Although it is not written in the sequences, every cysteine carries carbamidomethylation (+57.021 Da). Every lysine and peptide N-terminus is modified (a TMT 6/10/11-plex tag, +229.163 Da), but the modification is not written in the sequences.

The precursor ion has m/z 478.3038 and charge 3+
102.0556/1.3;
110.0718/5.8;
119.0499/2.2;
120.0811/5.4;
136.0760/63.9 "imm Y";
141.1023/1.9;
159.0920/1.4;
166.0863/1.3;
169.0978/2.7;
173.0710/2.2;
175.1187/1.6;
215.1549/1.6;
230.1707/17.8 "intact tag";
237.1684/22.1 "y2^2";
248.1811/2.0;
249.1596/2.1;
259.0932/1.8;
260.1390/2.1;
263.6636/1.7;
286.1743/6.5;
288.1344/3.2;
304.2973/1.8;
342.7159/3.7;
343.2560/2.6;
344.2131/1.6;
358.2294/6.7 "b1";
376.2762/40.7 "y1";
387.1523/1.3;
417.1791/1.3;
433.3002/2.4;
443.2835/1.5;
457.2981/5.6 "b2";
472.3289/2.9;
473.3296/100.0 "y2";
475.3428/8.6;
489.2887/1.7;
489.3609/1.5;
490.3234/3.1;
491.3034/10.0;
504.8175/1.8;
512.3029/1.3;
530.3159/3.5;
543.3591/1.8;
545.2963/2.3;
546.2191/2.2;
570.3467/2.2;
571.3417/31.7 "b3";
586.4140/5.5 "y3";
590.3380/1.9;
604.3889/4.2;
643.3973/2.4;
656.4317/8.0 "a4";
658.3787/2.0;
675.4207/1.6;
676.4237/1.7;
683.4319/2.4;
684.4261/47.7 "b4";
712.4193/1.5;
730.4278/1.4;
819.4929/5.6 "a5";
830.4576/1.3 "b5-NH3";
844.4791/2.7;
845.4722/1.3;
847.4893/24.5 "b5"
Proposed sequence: QVNLYIPK
Estimated confidence: 0.99
Formula: C62[13C]8H115N13[15N]2O16
Calculated monoisotopic mass: 1431.8855 Da
Precursor mass error: +2.8 ppm
Protein: Corticosteroid-binding globulin (Serpina6, P31211)
Protein positions: 288-295
Protein's organism: Rattus norvegicus
Order not fixed by the main ion series: none

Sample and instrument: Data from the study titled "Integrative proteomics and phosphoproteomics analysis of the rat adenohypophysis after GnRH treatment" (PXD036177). Sample source (organism): Rattus norvegicus. Sample conditions: material: adenohypophysis; multiplexed conditions: negative control and GnRH (gonadorelin) treated. Proteolysis: trypsin. For these measurements the instrument was Q Exactive HF and fragmentation was done by HCD.